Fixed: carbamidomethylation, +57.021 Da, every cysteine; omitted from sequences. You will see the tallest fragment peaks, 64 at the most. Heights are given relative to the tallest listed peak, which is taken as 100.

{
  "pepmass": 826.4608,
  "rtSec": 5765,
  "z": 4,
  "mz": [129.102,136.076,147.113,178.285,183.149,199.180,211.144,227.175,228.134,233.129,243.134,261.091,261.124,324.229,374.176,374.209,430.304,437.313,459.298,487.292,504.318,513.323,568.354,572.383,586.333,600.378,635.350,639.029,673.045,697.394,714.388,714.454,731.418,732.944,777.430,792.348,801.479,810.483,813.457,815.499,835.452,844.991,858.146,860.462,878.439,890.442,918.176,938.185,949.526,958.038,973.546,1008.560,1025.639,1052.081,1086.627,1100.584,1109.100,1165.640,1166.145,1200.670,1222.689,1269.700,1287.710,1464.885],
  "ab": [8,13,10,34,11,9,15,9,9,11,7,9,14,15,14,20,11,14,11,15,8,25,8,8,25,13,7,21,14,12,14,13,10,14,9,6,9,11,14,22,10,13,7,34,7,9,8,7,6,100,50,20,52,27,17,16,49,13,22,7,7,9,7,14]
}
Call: YPLLLMELLNSTPESHPDKVPLTNAVLAVK
Estimated confidence: fairly confident, 95%
Monoisotopic mass: 3301.7996 Da
Matched intensity: 83%
Bond coverage: 19 of 29
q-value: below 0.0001
From protein: Dynamin-binding protein (DNMBP, Q6XZF7)
Residues: 929-958
Species: Homo sapiens
Precursor neutral mass: 3301.814 Da
Fragment annotation: y1 = 147.113, y4 = 430.304, y7 = 714.454, y8 = 815.499, y10 = 1025.639, y10^2 = 513.323, y14 = 1464.885, y14^2 = 732.944, y15^2 = 801.479, y16^2 = 844.991, y18^2 = 958.038, y18^3 = 639.029, y19^2 = 1008.560, y20^2 = 1052.081, y21^2 = 1109.100, y22^2 = 1165.640, y22^3 = 777.430, y24^3 = 858.146, b2 = 261.124, b3 = 374.209, b4 = 487.292, b5 = 600.378, b6 = 731.418, b7 = 860.462, b8 = 973.546, b9 = 1086.627, b10 = 1200.670, b11 = 1287.710, y1-18 = 129.102, y10-18^2 = 504.318, y18-17^2 = 949.526, y21-17^2 = 1100.584, b11-18 = 1269.700, a2 = 233.129, a4 = 459.298, a5 = 572.383, int. PL-28 = 183.149, int. LL-28 = 199.180, int. PL = 211.144, int. LL = 227.175, int. LN = 228.134, int. EL = 243.134, int. ME = 261.091, int. PLL = 324.229, int. LME = 374.176, int. PLLL = 437.313, int. PLLLM = 568.354, int. PLLLME = 697.394, immonium Y = 136.076, y22^2 iso1 = 1166.145

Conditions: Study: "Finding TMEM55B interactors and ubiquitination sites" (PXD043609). Taxonomy: Homo sapiens. Adenovirus-expressed TMEM55B-WT-GFP or P66A-GFP in U2OS cells, ±300 µM NaAsO2 for 2 h; GFP-Trap immunoprecipitation, SDS-PAGE gel bands, TCEP/chloroacetamide, chymotrypsin digestion; nanoLC (Ultimate 3000) on Orbitrap Fusion Lumos; Mascot/Proteome Discoverer label-free AUC. Experimental condition: strain: U2OS; material: cells; genotype: overexpression of TMEM55B-GFP; extract: GFP immunoprecipitation, gel bands. The measurements used Orbitrap Fusion Lumos as the mass spectrometer and HCD for fragmentation.